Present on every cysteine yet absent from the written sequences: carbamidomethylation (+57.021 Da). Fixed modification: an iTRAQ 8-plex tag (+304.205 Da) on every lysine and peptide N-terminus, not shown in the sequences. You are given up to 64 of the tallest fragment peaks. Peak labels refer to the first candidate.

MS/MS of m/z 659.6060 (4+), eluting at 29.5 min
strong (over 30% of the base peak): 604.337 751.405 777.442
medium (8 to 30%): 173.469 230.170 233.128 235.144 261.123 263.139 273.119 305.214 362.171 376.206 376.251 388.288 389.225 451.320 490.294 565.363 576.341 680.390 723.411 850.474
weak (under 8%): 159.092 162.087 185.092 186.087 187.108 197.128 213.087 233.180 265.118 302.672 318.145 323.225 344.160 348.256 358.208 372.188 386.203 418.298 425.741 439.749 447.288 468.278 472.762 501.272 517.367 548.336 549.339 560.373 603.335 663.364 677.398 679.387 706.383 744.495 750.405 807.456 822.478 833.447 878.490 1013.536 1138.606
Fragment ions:
- b(3), 604.337
- b(4), 751.405
- y(4), 777.442
- b(5), 850.474
- b(2), 490.294
- y(2), 565.363
- int(PY-28), 233.128
- whole tag, 305.214
- a(4), 723.411
- int(PY), 261.123
- y(3), 680.390
- int(SGQ), 273.119
- int(VY-28), 235.144
- b(1), 376.251
- y(1), 451.320
- a(3), 576.341
- int(PYT), 362.171
- y(4)^2, 389.225
- int(VY), 263.139
- int(GQ), 186.087
- int(PD), 213.087
- b(6), 1013.536
- int(VS), 187.108
- int(YT), 265.118
- y(7), 1138.606
- int(VSGQ), 372.188
- a(5), 822.478
- int(PYT-18), 344.160
- int(PD-28), 185.092
- y(5), 878.490
- a(1), 348.256
- b(5)-17, 833.447
- y(5)^2, 439.749
- y(3)-17, 663.364
- y(2)-17, 548.336
- int(SGQI), 386.203
Likeliest peptide: ANNFVYVSGQIPYTPDNK
Assignment confidence: 0.99
Other possibilities: none
Formula: C106[13C]14H183N29[15N]2O35; Intensity explained: 80%; Backbone bonds with an ion: 12 of 17; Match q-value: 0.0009; Order not fixed by the main ion series: V7-I11, P12-Y13

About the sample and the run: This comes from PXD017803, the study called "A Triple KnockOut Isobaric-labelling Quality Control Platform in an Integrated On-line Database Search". The sample is from Saccharomyces cerevisiae. The peptides come from proteins digested with trypsin. MS2 fragmentation method: HCD.